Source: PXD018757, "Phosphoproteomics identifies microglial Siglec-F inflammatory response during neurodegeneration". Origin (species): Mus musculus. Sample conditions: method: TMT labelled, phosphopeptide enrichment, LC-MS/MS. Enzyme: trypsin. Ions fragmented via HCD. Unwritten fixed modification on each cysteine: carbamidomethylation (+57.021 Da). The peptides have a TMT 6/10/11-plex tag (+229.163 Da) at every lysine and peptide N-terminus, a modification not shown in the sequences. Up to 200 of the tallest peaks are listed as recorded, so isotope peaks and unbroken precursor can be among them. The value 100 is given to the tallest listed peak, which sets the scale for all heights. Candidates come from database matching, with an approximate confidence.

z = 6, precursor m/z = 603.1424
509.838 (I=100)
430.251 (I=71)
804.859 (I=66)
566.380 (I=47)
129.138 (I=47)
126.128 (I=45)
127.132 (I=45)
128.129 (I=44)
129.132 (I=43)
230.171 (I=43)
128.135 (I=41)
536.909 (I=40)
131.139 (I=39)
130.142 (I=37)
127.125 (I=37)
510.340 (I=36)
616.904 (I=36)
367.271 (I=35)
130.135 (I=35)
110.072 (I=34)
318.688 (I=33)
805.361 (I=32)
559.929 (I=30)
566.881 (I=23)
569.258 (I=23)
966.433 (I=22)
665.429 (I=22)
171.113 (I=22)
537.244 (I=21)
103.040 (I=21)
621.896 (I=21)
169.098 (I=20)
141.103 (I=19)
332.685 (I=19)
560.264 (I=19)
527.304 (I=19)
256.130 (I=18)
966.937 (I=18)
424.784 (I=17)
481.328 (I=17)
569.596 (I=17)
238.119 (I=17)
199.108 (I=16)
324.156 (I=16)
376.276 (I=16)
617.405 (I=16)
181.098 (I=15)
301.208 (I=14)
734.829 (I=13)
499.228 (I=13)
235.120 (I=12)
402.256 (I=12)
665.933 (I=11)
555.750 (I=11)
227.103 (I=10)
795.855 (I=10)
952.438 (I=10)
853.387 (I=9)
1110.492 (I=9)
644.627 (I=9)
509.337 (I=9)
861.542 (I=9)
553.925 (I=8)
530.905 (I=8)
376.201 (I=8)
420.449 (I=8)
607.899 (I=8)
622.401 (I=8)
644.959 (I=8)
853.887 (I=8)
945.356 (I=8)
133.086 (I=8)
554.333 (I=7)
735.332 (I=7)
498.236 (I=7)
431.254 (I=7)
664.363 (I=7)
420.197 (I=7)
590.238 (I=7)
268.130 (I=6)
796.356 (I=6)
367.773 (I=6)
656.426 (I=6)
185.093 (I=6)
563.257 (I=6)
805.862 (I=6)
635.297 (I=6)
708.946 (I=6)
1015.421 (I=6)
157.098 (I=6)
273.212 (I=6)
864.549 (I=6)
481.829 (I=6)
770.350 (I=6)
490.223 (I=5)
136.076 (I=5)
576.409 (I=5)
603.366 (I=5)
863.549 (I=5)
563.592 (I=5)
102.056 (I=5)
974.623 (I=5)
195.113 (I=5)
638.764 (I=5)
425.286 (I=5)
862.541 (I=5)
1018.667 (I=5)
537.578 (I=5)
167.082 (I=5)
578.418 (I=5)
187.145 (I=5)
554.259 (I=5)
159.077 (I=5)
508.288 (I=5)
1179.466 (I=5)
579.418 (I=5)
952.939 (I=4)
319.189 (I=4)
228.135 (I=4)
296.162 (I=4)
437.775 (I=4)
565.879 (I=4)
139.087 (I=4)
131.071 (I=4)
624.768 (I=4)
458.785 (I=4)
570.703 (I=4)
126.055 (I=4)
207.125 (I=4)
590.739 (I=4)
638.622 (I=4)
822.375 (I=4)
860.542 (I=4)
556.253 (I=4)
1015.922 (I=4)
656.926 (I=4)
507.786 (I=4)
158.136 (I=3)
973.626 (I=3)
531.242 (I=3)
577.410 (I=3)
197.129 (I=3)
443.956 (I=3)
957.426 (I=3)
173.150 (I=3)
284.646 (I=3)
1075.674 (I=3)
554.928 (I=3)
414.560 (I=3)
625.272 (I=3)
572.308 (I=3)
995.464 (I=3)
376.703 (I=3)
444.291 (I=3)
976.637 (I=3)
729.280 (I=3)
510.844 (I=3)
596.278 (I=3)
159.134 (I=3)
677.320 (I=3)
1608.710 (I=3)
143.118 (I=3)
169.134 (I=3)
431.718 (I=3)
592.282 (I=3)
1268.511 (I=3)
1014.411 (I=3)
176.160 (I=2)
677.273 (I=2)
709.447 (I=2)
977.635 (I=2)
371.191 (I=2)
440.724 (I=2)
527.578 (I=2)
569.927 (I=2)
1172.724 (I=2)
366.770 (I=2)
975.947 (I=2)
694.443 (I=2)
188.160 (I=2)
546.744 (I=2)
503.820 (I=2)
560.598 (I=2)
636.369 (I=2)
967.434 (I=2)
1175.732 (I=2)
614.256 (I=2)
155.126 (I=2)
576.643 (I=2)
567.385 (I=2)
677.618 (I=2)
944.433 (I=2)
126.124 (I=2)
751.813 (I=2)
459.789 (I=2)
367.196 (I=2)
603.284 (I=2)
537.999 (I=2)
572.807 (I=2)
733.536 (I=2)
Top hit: AEPHSEDDSRDAS(ph)PPEPASPTIGLDKK (confident)
Precursor error: +5.3 ppm | Backbone bonds with an ion: 21 of 26 | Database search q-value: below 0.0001 | Source protein: Sterile alpha motif domain-containing protein 14 (Samd14, Q8K070) | Position in protein: 161-187 | Protein's organism: Mus musculus | Residues whose order the peaks leave open: S9-R10, S13-E16, P17-A18
Identified fragments: 102.056 immonium E, 110.072 immonium H, 126.124 reporter, 126.128 reporter, 127.125 reporter, 127.132 reporter, 128.129 reporter, 128.135 reporter, 129.132 reporter, 129.138 reporter, 130.135 reporter, 130.142 reporter, 131.139 reporter, 141.103 internal PA-CO, 143.118 internal IG-CO, 157.098 internal SP-CO, 159.077 internal AS, 167.082 internal SP-H2O, 169.098 internal PA, 171.113 internal IG, 181.098 internal PT-H2O, 185.093 internal SP, 195.113 internal PP, 199.108 internal PT, 207.125 internal PH-CO, 227.103 internal EP, 230.171 cleaved tag, 235.120 internal PH, 238.119 internal PAS-H2O, 256.130 internal PAS, 273.212 a1, 301.208 b1, 324.156 internal PPE, 332.685 b4(2+), 367.196 b5-H2O(2+), 367.271 y2(2+), 367.773 y2(2+) isotope, 376.201 b5(2+), 376.276 y1, 376.703 b5(2+) isotope, 402.256 a2, 424.784 y3(2+), 425.286 y3(2+) isotope, 430.251 b2, 431.254 b2 isotope, 431.718 b6-H2O(2+), 440.724 b6(2+), 443.956 y8(3+), 444.291 y8(3+) isotope, 481.328 y4(2+), 481.829 y4(2+) isotope, 490.223 b11(3+), 498.236 b7(2+), 509.838 y5(2+), 510.340 y5(2+) isotope, 510.844 y5(2+) 2nd isotope, 527.304 b3, 546.744 b8-H2O(2+), 555.750 b8(2+), 556.253 b8(2+) isotope, 566.380 y6(2+), 566.881 y6(2+) isotope, 567.385 y6(2+) 2nd isotope, 607.899 y7-H2O(2+), 616.904 y7(2+), 617.405 y7(2+) isotope, 636.369 a4, 656.426 y8-H2O(2+), 656.926 y8-H2O(2+) isotope, 664.363 b4, 665.429 y8(2+), 665.933 y8(2+) isotope, 677.320 b10(2+), 708.946 y9(2+), 709.447 y9(2+) isotope, 733.536 y2, 734.829 b11(2+), 735.332 b11(2+) isotope, 770.350 b12(2+), 804.859 b13-H3PO4(2+), 805.361 b13-H3PO4(2+) isotope, 805.862 b13-H3PO4(2+) 2nd isotope, 853.387 b14-H3PO4(2+), 853.887 b14-H3PO4(2+) isotope, 966.433 b16-H3PO4(2+), 966.937 b16-H3PO4(2+) isotope, 967.434 b16-H3PO4(2+) 2nd isotope, 995.464 b7, 1015.421 b16(2+), 1015.922 b16(2+) isotope, 1018.667 y5, 1110.492 b8, 1608.710 b13-H3PO4